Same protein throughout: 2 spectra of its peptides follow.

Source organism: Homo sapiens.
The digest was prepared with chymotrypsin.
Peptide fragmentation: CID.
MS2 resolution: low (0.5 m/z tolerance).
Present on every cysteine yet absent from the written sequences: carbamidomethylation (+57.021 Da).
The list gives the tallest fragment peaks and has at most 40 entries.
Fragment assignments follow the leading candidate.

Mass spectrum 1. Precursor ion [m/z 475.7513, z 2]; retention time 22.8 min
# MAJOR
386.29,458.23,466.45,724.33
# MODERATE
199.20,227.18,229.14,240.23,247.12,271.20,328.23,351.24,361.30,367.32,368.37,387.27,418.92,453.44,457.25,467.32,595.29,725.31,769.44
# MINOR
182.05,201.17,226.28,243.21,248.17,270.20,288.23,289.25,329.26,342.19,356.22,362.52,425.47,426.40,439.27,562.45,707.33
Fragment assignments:
182.05 → y1 +Y
595.29 → y4 +ERQ
724.33 → y5 +E
227.18 → b2 +LI
356.22 → b3 +E
769.44 → b6 +ERQ
707.33 → y5-17
199.20 → a2
328.23 → a3
457.25 → a4
725.31 → y5 iso1
Proposed peptides:
- LIEERQY	99%

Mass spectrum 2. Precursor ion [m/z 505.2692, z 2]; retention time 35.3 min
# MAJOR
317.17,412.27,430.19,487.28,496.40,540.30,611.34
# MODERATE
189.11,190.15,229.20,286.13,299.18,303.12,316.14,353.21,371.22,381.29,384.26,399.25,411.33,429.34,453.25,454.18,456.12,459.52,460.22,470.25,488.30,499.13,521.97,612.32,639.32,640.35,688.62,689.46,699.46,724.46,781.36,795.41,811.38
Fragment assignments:
229.20 → y2 +PL
453.25 → y4 +SH
540.30 → y5 +S
611.34 → y6 +A
724.46 → y7 +L
795.41 → y8 +A
286.13 → b3 +VDA
399.25 → b4 +L
470.25 → b5 +A
781.36 → b8 +SSH
381.29 → b4-18
371.22 → a4
496.40 → parent-18(2+)
612.32 → y6 iso1
Proposed peptides:
- VDALASSHPL	99%

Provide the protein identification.
Aminopeptidase N (ANPEP, P15144).

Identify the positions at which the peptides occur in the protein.
VDALASSHPL (446-455), LIEERQY (686-692).

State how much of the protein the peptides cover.
Sequence coverage: 17/967 residues, 2%.